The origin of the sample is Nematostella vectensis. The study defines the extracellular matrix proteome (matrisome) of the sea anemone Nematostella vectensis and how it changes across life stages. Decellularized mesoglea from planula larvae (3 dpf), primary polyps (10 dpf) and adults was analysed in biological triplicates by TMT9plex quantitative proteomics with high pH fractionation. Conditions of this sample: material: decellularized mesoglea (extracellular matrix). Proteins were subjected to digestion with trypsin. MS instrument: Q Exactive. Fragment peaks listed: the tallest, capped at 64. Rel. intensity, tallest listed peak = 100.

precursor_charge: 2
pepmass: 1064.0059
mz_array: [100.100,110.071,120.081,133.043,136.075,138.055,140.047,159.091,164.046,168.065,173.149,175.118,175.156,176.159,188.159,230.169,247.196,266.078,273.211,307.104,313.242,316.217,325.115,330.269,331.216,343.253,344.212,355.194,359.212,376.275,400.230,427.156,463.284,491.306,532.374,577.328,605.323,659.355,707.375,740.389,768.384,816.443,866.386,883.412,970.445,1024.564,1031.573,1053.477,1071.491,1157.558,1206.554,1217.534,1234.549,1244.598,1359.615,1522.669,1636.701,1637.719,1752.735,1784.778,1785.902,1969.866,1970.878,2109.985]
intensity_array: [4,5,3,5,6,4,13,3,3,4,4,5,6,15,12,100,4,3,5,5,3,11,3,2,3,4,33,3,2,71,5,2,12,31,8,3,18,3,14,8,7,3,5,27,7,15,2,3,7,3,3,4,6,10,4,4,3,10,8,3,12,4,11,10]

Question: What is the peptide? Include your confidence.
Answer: [TMT6plex]-NFNYDSTYWTDDK[TMT6plex] - confident

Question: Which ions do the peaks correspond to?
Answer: F immonium at 120.081; Y immonium at 136.075; W immonium at 159.091; tag ion at 230.169; a1 at 316.217; b1 at 344.212; y1 at 376.275; a2 at 463.284; y2 at 491.306; a3 at 577.328; b3 at 605.323; y4 at 707.375; a4 at 740.389; b4 at 768.384; b5-NH3 at 866.386; b5 at 883.412; b6 at 970.445; b7-H2O at 1053.477; b7 at 1071.491; y7 at 1157.558; a8 at 1206.554; b8-NH3 at 1217.534; b8 at 1234.549; y8 at 1244.598; y9 at 1359.615; b11 at 1636.701

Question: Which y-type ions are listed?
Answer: y1, y2, y4, y7, y8 and y9.

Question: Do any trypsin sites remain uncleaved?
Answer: It has none.

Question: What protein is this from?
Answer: Uncharacterized protein (NEMVEDRAFT_v1g239775, A7RPG7), residues 79 to 91.

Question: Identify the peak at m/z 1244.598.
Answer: What appears at m/z 1244.598 is y8, namely the last 8 residues (STYWTDDK), charge 1+.